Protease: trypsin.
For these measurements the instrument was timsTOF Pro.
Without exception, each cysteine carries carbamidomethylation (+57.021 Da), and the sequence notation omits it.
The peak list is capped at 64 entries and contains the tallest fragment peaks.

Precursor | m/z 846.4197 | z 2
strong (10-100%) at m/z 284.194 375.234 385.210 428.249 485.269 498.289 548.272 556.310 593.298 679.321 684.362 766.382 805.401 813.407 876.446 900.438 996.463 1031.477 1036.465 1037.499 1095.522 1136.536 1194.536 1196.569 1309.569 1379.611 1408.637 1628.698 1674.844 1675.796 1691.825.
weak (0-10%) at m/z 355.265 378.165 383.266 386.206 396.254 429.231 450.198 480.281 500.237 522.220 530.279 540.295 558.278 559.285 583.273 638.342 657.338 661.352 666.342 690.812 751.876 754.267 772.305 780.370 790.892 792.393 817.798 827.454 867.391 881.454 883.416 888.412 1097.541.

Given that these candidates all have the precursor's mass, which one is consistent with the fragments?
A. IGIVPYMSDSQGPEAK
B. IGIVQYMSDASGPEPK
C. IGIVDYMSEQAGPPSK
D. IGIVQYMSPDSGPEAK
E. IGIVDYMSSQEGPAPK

C, that is, IGIVDYMSEQAGPPSK.

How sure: 0.99
Fragment matches: [(284.19, "b3"), (378.17, "VDY internal"), (383.27, "b4"), (428.25, "y4"), (480.28, "b5-H2O"), (485.27, "y5"), (498.29, "b5"), (556.31, "y6"), (661.35, "b6"), (684.36, "y7"), (792.39, "b7"), (813.41, "y8"), (883.42, "y9-NH3"), (900.44, "y9"), (1031.48, "y10"), (1136.54, "b10"), (1194.54, "y11"), (1309.57, "y12"), (1408.64, "y13"), (1691.83, "precursor")]